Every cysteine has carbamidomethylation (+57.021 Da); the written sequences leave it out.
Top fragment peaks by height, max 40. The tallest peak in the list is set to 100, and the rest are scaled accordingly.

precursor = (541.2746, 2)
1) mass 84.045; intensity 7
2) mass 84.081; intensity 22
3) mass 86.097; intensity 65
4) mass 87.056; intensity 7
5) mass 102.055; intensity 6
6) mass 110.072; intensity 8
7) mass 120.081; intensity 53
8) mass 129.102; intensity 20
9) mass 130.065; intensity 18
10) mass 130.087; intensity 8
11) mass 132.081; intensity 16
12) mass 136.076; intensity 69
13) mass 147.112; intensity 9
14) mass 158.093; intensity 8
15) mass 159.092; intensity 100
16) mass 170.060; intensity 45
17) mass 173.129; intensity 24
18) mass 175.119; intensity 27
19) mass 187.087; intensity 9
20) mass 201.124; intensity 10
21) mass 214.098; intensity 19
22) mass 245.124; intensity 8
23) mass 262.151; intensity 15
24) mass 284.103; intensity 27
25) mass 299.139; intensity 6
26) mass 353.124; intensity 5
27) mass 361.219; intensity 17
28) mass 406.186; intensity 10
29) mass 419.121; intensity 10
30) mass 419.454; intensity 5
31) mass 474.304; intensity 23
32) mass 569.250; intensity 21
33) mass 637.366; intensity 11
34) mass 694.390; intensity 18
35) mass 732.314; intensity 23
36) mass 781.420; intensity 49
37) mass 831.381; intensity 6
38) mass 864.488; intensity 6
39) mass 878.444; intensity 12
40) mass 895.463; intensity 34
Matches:
1. WNSGYLVSR | 99%
Modified residues: none; Theoretical neutral mass: 1080.5352 Da; Error: -0.6 ppm; Share of listed intensity explained: 57%; Precursor neutral mass: 1080.535 Da
Annotation:
Imm-L/I: 86.097
Imm-N: 87.056
Imm-Y: 136.076
y1-NH3: 158.093
Imm-W: 159.092
y1: 175.119
y2-NH3: 245.124
y2: 262.151
b2-NH3: 284.103
y3: 361.219
y4: 474.304
y5: 637.366
y6: 694.390
y7: 781.420
y8-NH3: 878.444
y8: 895.463

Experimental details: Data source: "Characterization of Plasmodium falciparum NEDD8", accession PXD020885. The sample material stems from Saccharomyces cerevisiae. Sample conditions: strain: BY4741; material: anti-HA immunoprecipitate of cell lysate; genotype: rub1 deletion expressing HA-tagged yeast Rub1; treatment: anti-HA immunoprecipitation; medium: YPD; extract: in-gel tryptic digest. Proteolysis: trypsin. Spectra from Q Exactive HF, fragmentation method HCD.